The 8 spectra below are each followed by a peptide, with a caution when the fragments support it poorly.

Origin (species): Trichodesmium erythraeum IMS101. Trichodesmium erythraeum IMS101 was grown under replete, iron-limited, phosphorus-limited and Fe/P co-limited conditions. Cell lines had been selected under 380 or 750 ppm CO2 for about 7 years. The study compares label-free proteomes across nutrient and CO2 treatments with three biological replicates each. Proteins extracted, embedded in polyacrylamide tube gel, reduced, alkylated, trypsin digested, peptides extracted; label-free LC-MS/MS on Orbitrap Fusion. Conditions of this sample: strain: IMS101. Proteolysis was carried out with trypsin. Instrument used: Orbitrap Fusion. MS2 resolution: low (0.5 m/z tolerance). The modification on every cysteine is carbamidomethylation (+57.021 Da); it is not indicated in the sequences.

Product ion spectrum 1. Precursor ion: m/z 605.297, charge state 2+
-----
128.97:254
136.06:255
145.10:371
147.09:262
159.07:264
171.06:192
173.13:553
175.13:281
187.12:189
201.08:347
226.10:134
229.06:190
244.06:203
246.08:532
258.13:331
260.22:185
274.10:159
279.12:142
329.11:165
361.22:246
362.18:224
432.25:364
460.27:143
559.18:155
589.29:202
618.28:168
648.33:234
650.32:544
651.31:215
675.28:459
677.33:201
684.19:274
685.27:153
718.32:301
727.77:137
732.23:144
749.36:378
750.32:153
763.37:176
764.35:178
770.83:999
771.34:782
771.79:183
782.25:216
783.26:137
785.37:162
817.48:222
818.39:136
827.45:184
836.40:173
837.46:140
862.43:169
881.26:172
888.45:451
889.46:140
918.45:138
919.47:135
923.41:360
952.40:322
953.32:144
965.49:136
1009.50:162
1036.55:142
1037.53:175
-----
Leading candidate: TGVAVEMM[Oxidation]DLK
Confidence in the match: weak
Other possibilities: TGVAVEM[Oxidation]MDLK - weak
Fragment matches for the first candidate: [(147.09, "y1+"), (159.07, "b2+"), (258.13, "b3+"), (260.22, "y2+"), (329.11, "b4+"), (764.35, "y6-H2O+"), (782.25, "y6+"), (783.26, "y6+ iso1"), (817.48, "b8-H2O+"), (818.39, "b8-H2O+ iso1"), (881.26, "y7+"), (952.40, "y8+"), (953.32, "y8+ iso1")]

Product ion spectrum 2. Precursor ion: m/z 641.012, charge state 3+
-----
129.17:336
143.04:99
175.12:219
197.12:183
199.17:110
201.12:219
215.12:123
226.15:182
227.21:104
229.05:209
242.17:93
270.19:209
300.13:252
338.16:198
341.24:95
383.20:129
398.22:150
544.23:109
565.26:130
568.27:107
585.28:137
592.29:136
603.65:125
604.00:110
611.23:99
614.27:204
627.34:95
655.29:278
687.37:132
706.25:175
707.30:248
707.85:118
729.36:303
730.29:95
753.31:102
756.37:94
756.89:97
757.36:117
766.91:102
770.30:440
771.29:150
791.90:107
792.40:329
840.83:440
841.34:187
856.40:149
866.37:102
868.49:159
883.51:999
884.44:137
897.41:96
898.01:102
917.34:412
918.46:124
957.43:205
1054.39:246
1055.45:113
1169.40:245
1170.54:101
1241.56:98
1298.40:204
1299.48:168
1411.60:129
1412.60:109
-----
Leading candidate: IPQAVATSSYREPFNLK
Confidence in the match: strong
Other possibilities: nothing close
Fragment matches: [(129.17, "y1-H2O+"), (242.17, "y2-H2O+"), (603.65, "y16+++"), (707.30, "y12++"), (729.36, "y6-H2O+"), (730.29, "y6-H2O+ iso1"), (756.89, "y13++"), (792.40, "y14++"), (856.40, "y15++")]

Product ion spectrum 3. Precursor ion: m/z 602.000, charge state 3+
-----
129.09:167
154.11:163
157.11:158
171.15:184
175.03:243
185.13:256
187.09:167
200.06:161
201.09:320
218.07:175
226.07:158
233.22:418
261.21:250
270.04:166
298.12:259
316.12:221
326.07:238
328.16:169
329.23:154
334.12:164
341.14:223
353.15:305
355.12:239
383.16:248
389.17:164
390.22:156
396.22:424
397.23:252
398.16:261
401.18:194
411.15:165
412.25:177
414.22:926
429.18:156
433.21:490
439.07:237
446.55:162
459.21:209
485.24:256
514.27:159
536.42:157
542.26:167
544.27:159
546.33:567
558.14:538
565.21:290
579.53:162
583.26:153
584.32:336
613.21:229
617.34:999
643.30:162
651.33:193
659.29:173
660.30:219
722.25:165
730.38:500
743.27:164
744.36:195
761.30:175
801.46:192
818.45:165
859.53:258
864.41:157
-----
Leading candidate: FIESVLEQGALALSQAK
Confidence in the match: very strong
Other possibilities: nothing close
Fragment matches: [(129.09, "y1-H2O+"), (218.07, "y2+"), (233.22, "a2+"), (261.21, "b2+"), (328.16, "y3-H2O+"), (401.18, "y8++"), (433.21, "y4+"), (459.21, "b4-H2O+"), (546.33, "y5+"), (558.14, "y11++"), (617.34, "y6+"), (730.38, "y7+"), (801.46, "y8+"), (818.45, "b7+")]

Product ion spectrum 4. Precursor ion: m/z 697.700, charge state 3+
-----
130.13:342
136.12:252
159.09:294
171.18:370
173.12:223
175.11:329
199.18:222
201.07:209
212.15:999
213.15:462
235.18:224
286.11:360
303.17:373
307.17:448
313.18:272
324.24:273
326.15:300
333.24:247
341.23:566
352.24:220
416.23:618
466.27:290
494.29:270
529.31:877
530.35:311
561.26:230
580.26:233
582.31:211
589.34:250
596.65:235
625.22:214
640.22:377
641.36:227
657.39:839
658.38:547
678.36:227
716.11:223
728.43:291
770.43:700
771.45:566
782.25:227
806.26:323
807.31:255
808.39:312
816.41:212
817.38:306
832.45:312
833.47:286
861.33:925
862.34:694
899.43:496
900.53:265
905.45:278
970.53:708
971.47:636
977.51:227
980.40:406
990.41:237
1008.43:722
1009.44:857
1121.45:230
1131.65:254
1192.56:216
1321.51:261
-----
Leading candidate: SIYHSSADFLAELQLIQR
Confidence in the match: very strong
Other possibilities: nothing close
Fragment matches: [(136.12, "Y immonium"), (173.12, "a2+"), (175.11, "y1+"), (201.07, "b2+"), (303.17, "y2+"), (416.23, "y3+"), (529.31, "y4+"), (530.35, "y4+ iso1"), (561.26, "b10++"), (596.65, "b11++"), (657.39, "y5+"), (770.43, "y6+"), (782.25, "b14++"), (861.33, "b8+"), (899.43, "y7+"), (900.53, "y7+ iso1"), (970.53, "y8+"), (990.41, "b9-H2O+"), (1008.43, "b9+"), (1121.45, "b10+"), (1192.56, "b11+"), (1321.51, "b12+")]

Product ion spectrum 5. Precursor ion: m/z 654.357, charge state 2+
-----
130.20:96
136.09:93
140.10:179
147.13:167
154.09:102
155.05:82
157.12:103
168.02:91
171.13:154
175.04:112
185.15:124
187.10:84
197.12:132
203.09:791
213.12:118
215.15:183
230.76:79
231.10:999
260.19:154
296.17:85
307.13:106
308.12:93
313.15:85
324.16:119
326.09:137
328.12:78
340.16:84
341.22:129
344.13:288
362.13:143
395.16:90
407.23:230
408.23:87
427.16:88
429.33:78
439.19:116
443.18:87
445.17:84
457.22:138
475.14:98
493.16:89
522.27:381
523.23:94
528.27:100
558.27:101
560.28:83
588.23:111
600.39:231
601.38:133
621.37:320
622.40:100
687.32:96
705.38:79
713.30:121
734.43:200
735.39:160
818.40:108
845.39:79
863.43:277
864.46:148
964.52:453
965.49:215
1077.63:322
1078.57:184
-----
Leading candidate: TELTEIVDFLK
Confidence in the match: very strong
Other possibilities: nothing close
Fragment matches: [(147.13, "y1+"), (203.09, "a2+"), (213.12, "b2-H2O+"), (231.10, "b2+"), (260.19, "y2+"), (326.09, "b3-H2O+"), (344.13, "b3+"), (407.23, "y3+"), (408.23, "y3+ iso1"), (427.16, "b4-H2O+"), (445.17, "b4+"), (522.27, "y4+"), (523.23, "y4+ iso1"), (621.37, "y5+"), (622.40, "y5+ iso1"), (687.32, "b6+"), (734.43, "y6+"), (845.39, "y7-H2O+"), (863.43, "y7+"), (864.46, "y7+ iso1"), (964.52, "y8+"), (965.49, "y8+ iso1"), (1077.63, "y9+"), (1078.57, "y9+ iso1")]

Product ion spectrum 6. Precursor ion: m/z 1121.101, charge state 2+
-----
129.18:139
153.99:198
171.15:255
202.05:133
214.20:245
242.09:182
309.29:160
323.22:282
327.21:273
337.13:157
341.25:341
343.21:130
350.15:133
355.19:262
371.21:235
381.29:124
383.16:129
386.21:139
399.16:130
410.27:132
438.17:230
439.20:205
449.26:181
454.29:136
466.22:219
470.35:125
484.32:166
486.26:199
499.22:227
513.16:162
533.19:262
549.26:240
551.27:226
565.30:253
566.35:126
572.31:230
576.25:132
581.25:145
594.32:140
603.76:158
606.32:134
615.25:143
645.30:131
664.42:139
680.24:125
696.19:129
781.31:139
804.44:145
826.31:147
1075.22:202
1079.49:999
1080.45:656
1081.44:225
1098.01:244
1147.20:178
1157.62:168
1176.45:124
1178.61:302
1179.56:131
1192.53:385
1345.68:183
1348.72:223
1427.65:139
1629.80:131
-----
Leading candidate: QILEQPGALVLPGVYDCIGAK
Confidence in the match: strong
Other possibilities: nothing close
Fragment matches: [(214.20, "a2+"), (242.09, "b2+"), (327.21, "a3+"), (337.13, "b3-H2O+"), (355.19, "b3+"), (371.21, "y4-NH3+"), (466.22, "b4-H2O+"), (484.32, "b4+"), (594.32, "b5-H2O+"), (645.30, "y6-H2O+"), (826.31, "y7+"), (1079.49, "y10+"), (1080.45, "y10+ iso1"), (1192.53, "y11+"), (1629.80, "y16+")]

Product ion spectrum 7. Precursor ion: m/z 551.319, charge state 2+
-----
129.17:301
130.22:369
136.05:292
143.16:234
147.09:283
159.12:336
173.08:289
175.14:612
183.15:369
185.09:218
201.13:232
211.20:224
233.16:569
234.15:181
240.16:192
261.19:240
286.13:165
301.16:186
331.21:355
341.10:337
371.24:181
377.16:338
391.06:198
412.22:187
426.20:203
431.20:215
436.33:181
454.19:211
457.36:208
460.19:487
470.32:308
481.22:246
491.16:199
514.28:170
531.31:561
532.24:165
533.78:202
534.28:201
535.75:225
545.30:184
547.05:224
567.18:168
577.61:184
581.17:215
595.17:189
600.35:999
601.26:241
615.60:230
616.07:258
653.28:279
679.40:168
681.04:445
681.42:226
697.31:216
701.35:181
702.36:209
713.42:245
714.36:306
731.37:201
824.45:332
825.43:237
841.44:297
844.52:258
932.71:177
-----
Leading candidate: FLQLPNELK
Confidence in the match: strong
Other possibilities: nothing close
Fragment matches: [(129.17, "y1-H2O+"), (147.09, "y1+"), (233.16, "a2+"), (261.19, "b2+"), (371.24, "b3-H2O+ or y3-H2O+"), (600.35, "y5+"), (601.26, "y5+ iso1"), (713.42, "y6+ or b6+"), (824.45, "b7-H2O+ or y7-NH3+"), (841.44, "y7+")]

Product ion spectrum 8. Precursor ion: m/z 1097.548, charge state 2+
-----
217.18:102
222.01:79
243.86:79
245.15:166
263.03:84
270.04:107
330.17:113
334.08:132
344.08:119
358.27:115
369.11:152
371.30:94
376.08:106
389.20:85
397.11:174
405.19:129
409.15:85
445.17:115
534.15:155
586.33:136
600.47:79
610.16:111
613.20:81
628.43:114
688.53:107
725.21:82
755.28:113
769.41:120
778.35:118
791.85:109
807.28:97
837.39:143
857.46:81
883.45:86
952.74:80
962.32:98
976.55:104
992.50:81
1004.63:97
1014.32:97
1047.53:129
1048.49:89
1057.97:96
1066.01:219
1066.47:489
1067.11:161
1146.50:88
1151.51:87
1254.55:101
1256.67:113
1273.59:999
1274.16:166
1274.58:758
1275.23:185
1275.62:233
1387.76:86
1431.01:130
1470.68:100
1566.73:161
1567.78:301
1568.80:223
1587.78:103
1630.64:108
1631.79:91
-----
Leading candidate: VGIYMPM[Oxidation]IPEAAIAMLACAR
Confidence in the match: moderate
Other possibilities: VGIYM[Oxidation]PMIPEAAIAMLACAR - very weak
Fragment matches for the first candidate: [(270.04, "b3+"), (389.20, "y3-NH3+"), (405.19, "a4+"), (976.55, "y9+"), (1047.53, "y10+"), (1048.49, "y10+ iso1"), (1256.67, "y12-NH3+"), (1273.59, "y12+"), (1630.64, "y15+"), (1631.79, "y15+ iso1")]